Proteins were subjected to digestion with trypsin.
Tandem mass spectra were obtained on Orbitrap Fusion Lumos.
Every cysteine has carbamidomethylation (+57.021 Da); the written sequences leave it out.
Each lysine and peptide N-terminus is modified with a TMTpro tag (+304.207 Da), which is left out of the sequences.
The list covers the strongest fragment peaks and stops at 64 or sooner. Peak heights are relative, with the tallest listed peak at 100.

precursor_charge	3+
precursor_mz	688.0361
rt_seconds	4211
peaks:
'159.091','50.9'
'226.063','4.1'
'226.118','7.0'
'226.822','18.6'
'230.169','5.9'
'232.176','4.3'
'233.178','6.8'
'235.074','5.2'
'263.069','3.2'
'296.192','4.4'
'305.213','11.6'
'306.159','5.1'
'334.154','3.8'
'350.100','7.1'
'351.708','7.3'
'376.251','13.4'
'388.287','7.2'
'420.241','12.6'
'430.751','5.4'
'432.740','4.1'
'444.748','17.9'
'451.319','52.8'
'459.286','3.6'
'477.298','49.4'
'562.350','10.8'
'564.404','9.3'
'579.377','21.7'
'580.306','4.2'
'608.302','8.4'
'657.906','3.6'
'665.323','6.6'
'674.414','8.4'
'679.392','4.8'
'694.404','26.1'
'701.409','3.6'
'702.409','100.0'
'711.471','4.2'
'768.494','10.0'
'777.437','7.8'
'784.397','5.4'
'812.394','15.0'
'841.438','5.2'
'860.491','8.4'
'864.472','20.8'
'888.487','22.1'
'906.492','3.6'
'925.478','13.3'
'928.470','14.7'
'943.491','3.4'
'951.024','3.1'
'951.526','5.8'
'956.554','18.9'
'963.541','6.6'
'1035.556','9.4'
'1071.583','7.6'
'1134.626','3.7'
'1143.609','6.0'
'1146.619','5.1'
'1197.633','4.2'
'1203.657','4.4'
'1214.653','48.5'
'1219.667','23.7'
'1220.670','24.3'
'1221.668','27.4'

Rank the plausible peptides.
ATPQWFVSM[+15.9949]DQK - 0.99

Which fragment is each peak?
y1 451.319
y2 579.377
y3 694.404
y4 841.438
y5 928.470
b1 376.251
b2 477.298
b4 702.409
b5 888.487
b6 1035.556
b7 1134.626
y2-NH3 562.350
y4-CH4SO 777.437
y5-CH4SO 864.472
y6-CH4SO 963.541
y10-H2O 2+ 784.397
b2-H2O 459.286
a4 674.414
a5 860.491
internal-PQ 226.118
internal-SM[+15.9949] 235.074
internal-M[+15.9949]D 263.069
internal-WF-CO 306.159
internal-WF 334.154
internal-SM[+15.9949]D 350.100
immonium W 159.091
cleaved tag 305.213
Probable second peptide in the scan: DGMGFLK (2+), giving y2 564.404, b3 608.302, b4 665.323, y3 711.471, y4 768.494, b5 812.394, b6 925.478, y6 956.554